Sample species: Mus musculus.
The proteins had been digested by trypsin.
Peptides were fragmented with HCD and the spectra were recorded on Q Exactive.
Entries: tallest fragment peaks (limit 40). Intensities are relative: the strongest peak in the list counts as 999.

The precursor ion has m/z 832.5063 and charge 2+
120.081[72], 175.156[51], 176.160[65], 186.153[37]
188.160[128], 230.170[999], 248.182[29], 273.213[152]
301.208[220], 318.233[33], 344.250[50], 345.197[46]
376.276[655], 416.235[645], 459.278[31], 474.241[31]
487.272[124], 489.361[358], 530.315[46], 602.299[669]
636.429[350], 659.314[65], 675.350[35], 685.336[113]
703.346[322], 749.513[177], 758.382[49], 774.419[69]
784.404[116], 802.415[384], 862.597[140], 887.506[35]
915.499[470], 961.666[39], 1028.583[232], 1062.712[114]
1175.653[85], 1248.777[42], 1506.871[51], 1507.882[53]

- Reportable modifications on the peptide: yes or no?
  Yep: a TMT 6/10/11-plex tag on the N-terminus and a TMT 6/10/11-plex tag on K11.

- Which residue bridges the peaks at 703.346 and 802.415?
  The gap equals 99.069 and corresponds to valine (V), which has a residue mass of 99.068.

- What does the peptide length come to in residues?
  11 residues in total.

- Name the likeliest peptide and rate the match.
    (+229.16)-ADADTVLLFLK(+229.16) (0.99)

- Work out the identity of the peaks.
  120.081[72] immonium F, 175.156[51] unknown, 176.160[65] unknown, 186.153[37] unknown
188.160[128] unknown, 230.170[999] tag ion, 248.182[29] unknown, 273.213[152] a1
301.208[220] b1, 318.233[33] unknown, 344.250[50] unknown, 345.197[46] unknown
376.276[655] y1, 416.235[645] b2, 459.278[31] a3, 474.241[31] unknown
487.272[124] b3, 489.361[358] y2, 530.315[46] unknown, 602.299[669] b4
636.429[350] y3, 659.314[65] unknown, 675.350[35] a5, 685.336[113] b5-H2O
703.346[322] b5, 749.513[177] y4, 758.382[49] unknown, 774.419[69] a6
784.404[116] b6-H2O, 802.415[384] b6, 862.597[140] y5, 887.506[35] a7
915.499[470] b7, 961.666[39] y6, 1028.583[232] b8, 1062.712[114] y7
1175.653[85] b9, 1248.777[42] y9, 1506.871[51] unknown, 1507.882[53] unknown

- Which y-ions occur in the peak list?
  y1, y2, y3, y4, y5, y6, y7 and y9.

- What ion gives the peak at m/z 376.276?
  At m/z 376.276: y1, corresponding to the last residue (K), charge 1+.